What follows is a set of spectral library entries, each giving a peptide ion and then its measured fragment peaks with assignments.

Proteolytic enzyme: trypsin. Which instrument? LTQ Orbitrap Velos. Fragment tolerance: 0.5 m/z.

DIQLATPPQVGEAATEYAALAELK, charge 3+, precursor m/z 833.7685
(357.26) 8 b3
(389.32) 11 y3
(460.39) 11 y4
(470.36) 10 b4
(541.42) 22 b5
(542.40) 7 b5 isotope
(573.47) 10 y5
(614.59) 15
(624.49) 8 b6-H2O
(637.61) 26
(642.47) 34 b6
(643.49) 14 b6 isotope
(644.51) 17 y6
(687.23) 10
(696.59) 11 b14^2+
(712.13) 8
(715.53) 10 y7
(758.62) 9
(793.77) 10
(797.09) 8
(799.57) 9
(801.67) 8
(802.70) 11 b16-H2O^2+
(803.70) 8
(811.63) 9 b16^2+
(813.33) 8
(815.39) 12
(816.39) 24
(817.43) 14
(818.70) 8
(821.94) 25
(822.69) 14
(878.59) 17 y8
(879.65) 9 y8 isotope
(919.71) 8 b18-H2O^2+
(920.72) 12
(928.75) 9 b18^2+
(929.83) 100 y18^2+
(930.67) 36
(941.59) 8
(955.66) 8
(964.72) 13
(971.68) 19
(972.63) 9
(973.61) 23
(980.32) 85 y19^2+
(981.21) 41
(1007.70) 10 y9
(1012.26) 10
(1015.84) 33 y20^2+
(1016.81) 17
(1020.83) 16 b20^2+
(1021.72) 9
(1047.71) 12
(1056.25) 19 b21^2+
(1057.22) 12
(1072.28) 15 y21^2+
(1073.27) 11
(1108.65) 8 y10
(1143.61) 9
(1177.78) 7
(1227.70) 9
(1273.61) 14
(1274.60) 10
Probability correct: 99%

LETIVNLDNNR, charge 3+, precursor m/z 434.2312
(278.66) 13 b5^2+
(316.29) 26 y5^2+
(335.85) 19 b6^2+
(341.55) 13
(343.26) 18
(362.52) 17
(369.56) 26
(370.45) 17
(373.32) 58 y6^2+
(376.49) 16
(378.42) 13
(383.59) 22
(384.54) 18
(389.34) 19
(390.34) 31
(391.39) 19
(392.23) 52 b7^2+
(392.85) 26
(397.39) 24
(398.38) 28
(399.30) 22
(402.42) 15
(403.25) 51 y3
(404.33) 19 y3 isotope
(405.42) 17
(406.49) 32
(407.33) 18
(411.46) 15
(412.48) 20
(413.52) 16
(414.45) 13
(415.39) 24
(416.38) 38
(417.32) 26
(418.40) 22
(419.48) 21
(420.51) 20
(421.56) 22
(422.45) 62
(423.07) 40 y7^2+
(424.43) 66
(425.24) 40
(425.88) 23
(457.31) 26 b4
(508.01) 15
(518.23) 100 y4
(519.33) 24 y4 isotope
(520.57) 15
(521.48) 14
(528.52) 20
(529.58) 16
(538.33) 15
(548.51) 14
(549.48) 18
(550.42) 15
(556.17) 56
(557.16) 28
(579.51) 26
(598.37) 13
(631.32) 21 y5
(652.32) 23
(653.34) 14
(670.36) 50 b6
(671.35) 16 b6 isotope
Probability correct: 99%

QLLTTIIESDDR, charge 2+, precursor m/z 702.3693
(290.25) 10 y2
(492.35) 19 y4
(522.37) 10
(536.60) 10
(621.35) 36 y5
(622.40) 12 y5 isotope
(634.45) 11
(635.49) 27
(636.50) 12
(639.48) 9
(640.51) 10
(644.64) 9
(652.58) 12
(653.50) 16 b6-NH3
(657.39) 10
(658.50) 13
(659.52) 10
(665.54) 8
(666.57) 11
(670.53) 19 b6
(671.62) 13
(672.60) 12
(673.56) 9
(674.62) 12
(675.72) 23
(676.59) 17
(677.61) 10
(678.62) 10
(679.67) 12
(680.59) 16
(681.51) 13
(682.57) 11
(683.56) 26
(684.66) 66
(685.57) 33
(686.62) 19
(687.59) 16
(688.70) 13
(690.31) 19
(691.29) 12
(692.45) 28
(693.64) 100 precursor-H2O^2+
(734.34) 65 y6
(735.38) 22 y6 isotope
(745.40) 14
(754.57) 10
(766.57) 13 b7-NH3
(847.45) 22 y7
(848.47) 13 y7 isotope
(854.63) 12
(855.32) 20
(858.57) 9
(859.61) 24
(860.38) 25
(861.46) 12
(895.54) 9 b8-NH3
(904.11) 10
(948.46) 20 y8
(949.49) 11 y8 isotope
(1049.46) 21 y9
(1050.50) 10 y9 isotope
(1096.53) 13 b10-H2O
(1162.53) 17 y10
(1163.52) 10 y10 isotope
Probability correct: 99%

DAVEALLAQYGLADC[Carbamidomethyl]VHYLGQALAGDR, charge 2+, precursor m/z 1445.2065
(531.24) 24 y5
(597.37) 10
(602.41) 12 y6
(694.22) 11 b7-H2O
(712.39) 17 b7
(783.42) 34 b8
(787.44) 74 y8
(788.48) 28 y8 isotope
(900.47) 73 y9
(901.53) 42 y9 isotope
(1045.45) 11
(1046.73) 10
(1063.57) 56 y10
(1064.53) 38 y10 isotope
(1065.67) 11
(1074.42) 29 b10
(1075.67) 19
(1089.68) 19 y20^2+
(1131.52) 21 b11
(1145.86) 14
(1146.79) 12
(1200.56) 84 y11
(1201.67) 55 y11 isotope
(1202.68) 33
(1238.39) 20 y23^2+
(1285.70) 13
(1299.81) 22 y12
(1300.68) 12 y12 isotope
(1302.86) 15 y24^2+
(1315.79) 12 b13
(1388.14) 46 y26^2+
(1389.18) 27
(1400.73) 15
(1402.13) 13
(1427.63) 24
(1428.55) 18
(1459.68) 100 y13
(1460.73) 49 y13 isotope
(1461.86) 36
(1462.82) 11
(1574.67) 50 y14
(1575.73) 40 y14 isotope
(1576.76) 19
(1577.72) 11
(1645.79) 50 y15
(1646.71) 54 y15 isotope
(1647.69) 15
(1758.81) 20 y16
(1759.86) 23 y16 isotope
(1799.88) 10
(1815.90) 53 y17
(1816.82) 71 y17 isotope
(1817.83) 64
(1818.93) 17
(1826.85) 26 b17
(1827.74) 20 b17 isotope
(1828.71) 15
(1978.85) 31 y18
(1979.96) 50
(1980.99) 38
(1989.90) 26 b18
(1990.92) 27 b18 isotope
(1991.90) 21
(1992.88) 14
Probability correct: 99%

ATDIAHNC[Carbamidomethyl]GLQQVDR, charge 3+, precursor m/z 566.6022
(241.17) 12
(251.14) 10
(269.15) 7
(290.13) 6 y2
(304.25) 10
(314.35) 11
(323.11) 7 y5^2+
(384.25) 10
(389.22) 17 y3
(441.25) 8
(458.80) 12
(470.77) 9 b9^2+
(480.59) 6
(488.34) 6 y8^2+
(489.73) 9
(513.44) 24
(517.28) 39 y4
(518.39) 29
(519.34) 8
(522.37) 8
(527.42) 26 b10^2+
(530.43) 6
(534.42) 7
(535.50) 7
(536.43) 9 y9-H2O^2+
(538.41) 7
(540.47) 7
(543.37) 6
(545.52) 9 y9^2+
(546.45) 6
(547.43) 10
(548.43) 23
(549.33) 24
(554.84) 16
(556.50) 31
(557.46) 32
(558.34) 15
(582.45) 11 b11-H2O^2+
(591.42) 19 b11^2+ or b6-H2O
(628.32) 6 y5-NH3
(645.36) 49 y5
(646.42) 19 y5 isotope
(649.42) 37 y11^2+
(655.43) 16 b12^2+
(690.35) 16
(691.32) 6
(705.01) 10 b13^2+
(705.99) 14 y12^2+
(750.28) 23
(754.67) 9
(755.49) 8
(762.42) 8 b14^2+
(763.54) 87 y13^2+
(764.35) 20
(814.03) 6 y14^2+
(815.26) 6 y7
(818.59) 10
(819.48) 13
(847.31) 11
(865.28) 100 b8-H2O
(916.53) 6
(931.49) 15
(932.49) 6
(1053.42) 7 b10
Probability correct: 99%